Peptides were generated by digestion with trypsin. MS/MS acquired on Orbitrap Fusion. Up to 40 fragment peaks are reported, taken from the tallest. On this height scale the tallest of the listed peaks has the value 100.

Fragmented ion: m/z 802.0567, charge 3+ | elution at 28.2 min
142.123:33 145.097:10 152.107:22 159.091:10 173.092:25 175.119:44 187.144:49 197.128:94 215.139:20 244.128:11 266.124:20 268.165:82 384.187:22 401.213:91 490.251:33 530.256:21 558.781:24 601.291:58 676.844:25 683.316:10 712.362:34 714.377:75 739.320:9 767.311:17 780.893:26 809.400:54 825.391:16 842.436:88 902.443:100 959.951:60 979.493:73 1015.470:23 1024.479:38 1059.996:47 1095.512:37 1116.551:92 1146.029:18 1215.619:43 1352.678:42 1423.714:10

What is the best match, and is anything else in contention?
LTAAEDWGHAHVHHQLAEPER
ID confidence: 0.99

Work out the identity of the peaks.
145.097 is TA-CO internal, 159.091 is Imm-W, 173.092 is TA internal, 175.119 is y1, 187.144 is a2, 197.128 is b2-H2O, 215.139 is b2, 244.128 is TAA internal, 266.124 is HQ internal, 268.165 is b3-H2O, 384.187 is y3-NH3, 401.213 is y3, 490.251 is y8²⁺, 530.256 is y4, 558.781 is y9²⁺, 676.844 is y11²⁺, 712.362 is y12²⁺, 714.377 is y6, 780.893 is y13²⁺, 809.400 is y14²⁺, 842.436 is y7, 902.443 is b16²⁺, 959.951 is y16²⁺, 979.493 is y8, 1015.470 is y17-H2O²⁺, 1024.479 is y17²⁺, 1059.996 is y18²⁺, 1095.512 is y19²⁺, 1116.551 is y9, 1146.029 is y20²⁺, 1215.619 is y10, 1352.678 is y11, 1423.714 is y12

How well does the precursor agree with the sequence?
Error in ppm: +0.6 (calculated m/z 802.0562).